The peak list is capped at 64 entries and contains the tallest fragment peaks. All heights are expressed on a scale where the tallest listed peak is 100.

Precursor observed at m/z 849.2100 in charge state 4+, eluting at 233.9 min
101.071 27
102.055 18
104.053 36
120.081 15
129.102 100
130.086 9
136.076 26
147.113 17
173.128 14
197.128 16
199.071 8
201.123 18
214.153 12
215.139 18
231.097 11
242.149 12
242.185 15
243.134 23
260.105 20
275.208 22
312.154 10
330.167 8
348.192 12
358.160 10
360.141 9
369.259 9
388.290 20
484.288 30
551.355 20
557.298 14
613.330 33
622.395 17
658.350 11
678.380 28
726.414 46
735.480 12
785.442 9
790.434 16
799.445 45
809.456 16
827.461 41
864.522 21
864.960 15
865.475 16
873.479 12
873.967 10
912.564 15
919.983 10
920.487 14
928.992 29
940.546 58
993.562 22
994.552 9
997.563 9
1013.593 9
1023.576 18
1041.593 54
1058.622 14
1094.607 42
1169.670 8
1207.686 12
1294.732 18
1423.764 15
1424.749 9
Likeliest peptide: RVLDELTLTKADLEMQIESLTEELAYLKK isolated at M+1 (strong, 90%)
PTMs: none
Share of listed intensity explained: 89%
Protein match: Keratin, type I cytoskeletal 10 (KRT10, P13645)
Position in protein: 257-285
Organism: Homo sapiens
Neutral mass: 3392.811 Da (M+1 peak)
Residues the ladder does not order: R1-L3, K10-D12, L13-E14
Ion assignments: {"129.10": "y1-H2O", "940.55": "b8", "1041.59": "b9", "726.41": "b6", "799.45": "b14^2+", "1094.61": "y9", "827.46": "b7", "104.05": "imm. M", "613.33": "b5", "484.29": "b4", "928.99": "b16^2+", "678.38": "b12^2+", "101.07": "imm. Q", "136.08": "imm. Y", "243.13": "internal EL", "275.21": "y2", "993.56": "y8", "864.52": "y7", "551.36": "y4", "260.11": "internal MQ", "388.29": "y3", "215.14": "internal LT", "102.06": "imm. E", "201.12": "internal SL", "1023.58": "b9-H2O", "1294.73": "y11", "147.11": "y1", "622.40": "y5", "809.46": "b7-H2O", "790.43": "b14-H2O^2+", "197.13": "internal LT-H2O", "1423.76": "y12", "120.08": "b2-NH3^2+", "242.19": "internal LK", "864.96": "b15^2+", "173.13": "internal SL-CO", "920.49": "b16-NH3^2+", "1207.69": "y10", "242.15": "internal QI", "735.48": "y6", "214.15": "internal QI-CO", "348.19": "internal LAY", "231.10": "internal TE", "312.15": "internal IES-H2O", "358.16": "internal LDE", "919.98": "b16-H2O^2+", "360.14": "internal TEE", "130.09": "y1-NH3", "369.26": "b3", "1013.59": "a9", "330.17": "internal IES"}

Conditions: Origin (species): Homo sapiens. Recorded for this sample: material: peripheral blood mononuclear cells; treatment: untreated control; extract: cytoplasmic proteins; method: LC-MS/MS, Q Exactive. The protease here was trypsin. Fragmentation method: HCD.